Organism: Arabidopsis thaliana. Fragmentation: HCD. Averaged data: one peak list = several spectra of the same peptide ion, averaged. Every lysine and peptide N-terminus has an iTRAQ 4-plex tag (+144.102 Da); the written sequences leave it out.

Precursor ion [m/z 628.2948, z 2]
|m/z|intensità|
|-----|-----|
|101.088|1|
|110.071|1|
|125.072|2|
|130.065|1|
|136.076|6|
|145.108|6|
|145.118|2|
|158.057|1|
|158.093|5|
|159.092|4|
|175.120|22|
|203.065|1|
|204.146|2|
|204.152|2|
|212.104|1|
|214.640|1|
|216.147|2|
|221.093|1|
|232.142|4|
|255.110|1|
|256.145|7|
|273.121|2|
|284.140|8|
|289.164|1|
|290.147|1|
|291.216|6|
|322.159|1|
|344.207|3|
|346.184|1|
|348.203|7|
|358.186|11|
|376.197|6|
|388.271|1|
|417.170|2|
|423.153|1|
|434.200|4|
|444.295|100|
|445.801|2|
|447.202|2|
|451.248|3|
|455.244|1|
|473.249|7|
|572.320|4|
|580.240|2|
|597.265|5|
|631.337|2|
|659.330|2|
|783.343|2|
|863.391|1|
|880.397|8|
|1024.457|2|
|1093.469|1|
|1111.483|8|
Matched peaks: y1 = 175.120; y2 = 290.147; y4 = 434.200; y5 = 597.265; y6 = 783.343; y7 = 880.397; y9 = 1024.457; b1 = 232.142; b2 = 289.164; b3 = 376.197; b4 = 473.249; b5 = 659.330; y1-NH3 = 158.093; y2-NH3 = 273.121; y4-NH3 = 417.170; y5-NH3 = 580.240; b3-H2O = 358.186; b4-H2O = 455.244; a1 = 204.146; a3 = 348.203; a5 = 631.337; int YGSD = 423.153; int PWY = 447.202; imm. Y = 136.076; imm. W = 159.092; cleaved tag = 145.108
First choice: SGSPWYGSDR
P(correct): 99%
Runners-up: none
Mods: only the fixed ones; Calculated mass: 1254.5751 Da; Share of listed intensity explained: 41%; Backbone bonds with an ion: 8 of 9; Order not fixed by the main ion series: G7-S8